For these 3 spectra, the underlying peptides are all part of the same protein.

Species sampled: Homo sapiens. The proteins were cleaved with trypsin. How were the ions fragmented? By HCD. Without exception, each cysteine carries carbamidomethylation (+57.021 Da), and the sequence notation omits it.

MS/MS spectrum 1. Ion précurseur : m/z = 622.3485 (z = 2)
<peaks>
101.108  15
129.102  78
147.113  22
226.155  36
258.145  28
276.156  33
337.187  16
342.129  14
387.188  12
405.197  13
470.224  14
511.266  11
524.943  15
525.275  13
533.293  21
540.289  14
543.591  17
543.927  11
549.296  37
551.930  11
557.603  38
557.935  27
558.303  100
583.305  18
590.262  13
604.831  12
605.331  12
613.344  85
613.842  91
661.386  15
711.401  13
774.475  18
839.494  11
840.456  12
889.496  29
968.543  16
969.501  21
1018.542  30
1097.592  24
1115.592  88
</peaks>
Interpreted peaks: 101.11 is a1, 129.10 is y1-H2O, 147.11 is y1, 226.16 is b2, 258.15 is y2-H2O, 276.16 is y2, 337.19 is b3-H2O, 342.13 is PED internal, 387.19 is y3-H2O, 405.20 is y3, 470.22 is b4, 533.29 is y4, 540.29 is b9-H2O^2+, 549.30 is b9^2+, 558.30 is y9^2+, 583.31 is b5, 613.34 is parent-H2O^2+, 613.84 is parent-NH3^2+, 661.39 is y5, 711.40 is b6, 774.48 is y6, 839.49 is b7, 889.50 is y7, 968.54 is b8, 1018.54 is y8, 1097.59 is b9, 1115.59 is y9
Suggested sequence: KPEDIKKEEK 99%

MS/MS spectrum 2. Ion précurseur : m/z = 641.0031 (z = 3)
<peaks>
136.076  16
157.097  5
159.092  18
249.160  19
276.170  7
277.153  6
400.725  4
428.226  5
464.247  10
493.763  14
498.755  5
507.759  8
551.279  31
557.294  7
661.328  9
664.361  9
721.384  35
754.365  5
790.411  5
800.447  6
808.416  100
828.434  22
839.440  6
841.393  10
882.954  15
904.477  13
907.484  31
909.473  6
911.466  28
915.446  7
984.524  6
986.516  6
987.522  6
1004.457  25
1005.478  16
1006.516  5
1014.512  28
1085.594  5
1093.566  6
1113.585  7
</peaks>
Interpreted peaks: 157.10 is b2, 159.09 is imm(W), 276.17 is y2, 464.25 is y4, 498.76 is b10-H2O^2+, 507.76 is b10^2+, 551.28 is y5, 557.29 is b11^2+, 664.36 is y6, 721.38 is y7, 790.41 is y8-H2O, 808.42 is y8, 828.43 is b9, 839.44 is y16^2+, 882.95 is y17^2+, 907.48 is y9, 911.47 is y18^2+, 986.52 is a10, 987.52 is a10 13C, 1014.51 is b10, 1093.57 is y10, 1113.59 is b11
Suggested sequence: VGSGSGRNLWVSGLSSTTR 99%

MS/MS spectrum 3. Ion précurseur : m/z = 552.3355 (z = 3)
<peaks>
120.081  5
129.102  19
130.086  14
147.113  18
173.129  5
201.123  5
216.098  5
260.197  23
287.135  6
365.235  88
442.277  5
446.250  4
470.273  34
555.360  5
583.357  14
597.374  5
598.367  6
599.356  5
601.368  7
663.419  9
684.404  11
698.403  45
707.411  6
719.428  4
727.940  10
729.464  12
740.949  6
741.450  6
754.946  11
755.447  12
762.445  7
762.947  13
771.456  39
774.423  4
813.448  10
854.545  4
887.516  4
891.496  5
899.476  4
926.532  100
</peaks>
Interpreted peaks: 129.10 is y1-H2O, 130.09 is y1-NH3, 147.11 is y1, 173.13 is a2, 201.12 is b2, 260.20 is y2, 365.24 is y6^2+, 470.27 is LRAE internal, 598.37 is b10^2+, 599.36 is b5, 663.42 is y11^2+, 698.40 is b12^2+, 719.43 is y12-NH3^2+, 727.94 is y12^2+, 729.46 is y6, 754.95 is b13^2+, 755.45 is b13^2+ 13C, 762.45 is y13-H2O^2+, 762.95 is y13-NH3^2+, 771.46 is y13^2+, 926.53 is b8
Suggested sequence: LSELRVIDLRAELK 99%

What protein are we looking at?
Scaffold attachment factor B2 (SAFB2, Q14151).

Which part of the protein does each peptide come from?
LSELRVIDLRAELK (30-43), VGSGSGRNLWVSGLSSTTR (401-419), KPEDIKKEEK (536-545).

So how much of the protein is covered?
Out of 953 residues, 43; that is 5%.